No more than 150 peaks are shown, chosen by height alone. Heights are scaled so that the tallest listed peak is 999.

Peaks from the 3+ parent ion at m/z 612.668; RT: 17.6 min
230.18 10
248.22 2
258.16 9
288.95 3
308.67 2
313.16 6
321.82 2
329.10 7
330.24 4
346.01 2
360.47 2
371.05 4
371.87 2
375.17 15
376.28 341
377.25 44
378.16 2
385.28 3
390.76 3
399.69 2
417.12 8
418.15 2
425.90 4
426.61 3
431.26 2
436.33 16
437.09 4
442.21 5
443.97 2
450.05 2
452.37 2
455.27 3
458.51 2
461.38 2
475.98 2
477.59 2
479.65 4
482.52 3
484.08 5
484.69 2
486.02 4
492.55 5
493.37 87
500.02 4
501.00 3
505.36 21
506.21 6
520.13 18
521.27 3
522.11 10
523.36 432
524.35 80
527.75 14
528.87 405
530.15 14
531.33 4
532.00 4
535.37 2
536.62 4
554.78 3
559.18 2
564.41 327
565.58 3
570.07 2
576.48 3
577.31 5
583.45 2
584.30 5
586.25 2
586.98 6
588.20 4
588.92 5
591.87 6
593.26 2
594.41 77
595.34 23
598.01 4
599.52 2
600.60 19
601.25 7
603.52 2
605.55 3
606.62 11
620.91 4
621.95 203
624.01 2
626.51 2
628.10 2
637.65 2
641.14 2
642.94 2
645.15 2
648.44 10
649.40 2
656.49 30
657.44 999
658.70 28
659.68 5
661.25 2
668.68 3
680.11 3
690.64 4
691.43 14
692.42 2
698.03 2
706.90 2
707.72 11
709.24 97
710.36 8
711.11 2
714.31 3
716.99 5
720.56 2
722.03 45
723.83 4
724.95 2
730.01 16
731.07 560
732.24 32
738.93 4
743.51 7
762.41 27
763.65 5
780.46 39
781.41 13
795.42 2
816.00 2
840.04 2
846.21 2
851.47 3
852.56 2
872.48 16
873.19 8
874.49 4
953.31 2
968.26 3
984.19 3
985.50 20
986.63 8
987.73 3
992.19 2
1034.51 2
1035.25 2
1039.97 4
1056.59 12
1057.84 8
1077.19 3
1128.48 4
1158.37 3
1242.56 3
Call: [TMT6plex]-QQEQELAADAFK[TMT6plex]
Reliability: 0.99
Other possibilities: none close
Mods: a TMT 6/10/11-plex tag on the N-terminus and a TMT 6/10/11-plex tag on K12
Formula: C75[13C]8H132N18[15N]2O26
Calculated mass: 1834.9831 Da
Bonds covered: 6 of 11
Species: Homo sapiens
Peptide ends: one end was not made by the enzyme
Fragment ions: b(10)++ 657.44; b(11)++ 731.07; y(2) 523.36; b(7)++ 528.87; y(1) 376.28; b(8)++ 564.41; b(9)++ 621.95; y(4) 709.24; b(6)++ 493.37; y(2) iso1 524.35; y(3) 594.41; b(11)-H2O++ 722.03; y(1) iso1 377.25; y(5) 780.46; y(5)-H2O 762.41; y(3) iso1 595.34; y(2)-H2O 505.36; y(5) iso1 781.41; y(4) iso1 710.36; y(2)-H2O iso1 506.21

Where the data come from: The sample originates from Homo sapiens. The study evaluates how the choice of heating temperatures affects the sensitivity of the proteome integral solubility alteration (PISA) thermal shift assay. Human cell line lysate was treated with a ligand (here 10 mM NAD) or control, heated at selected temperatures (52 and 54 °C), and the soluble fractions were compared by TMT-based quantitative proteomics. Digested with trypsin. Peptides were fragmented with CID and the spectra were recorded on Orbitrap Fusion. Low-resolution MS/MS; allow 0.5 m/z on fragment masses.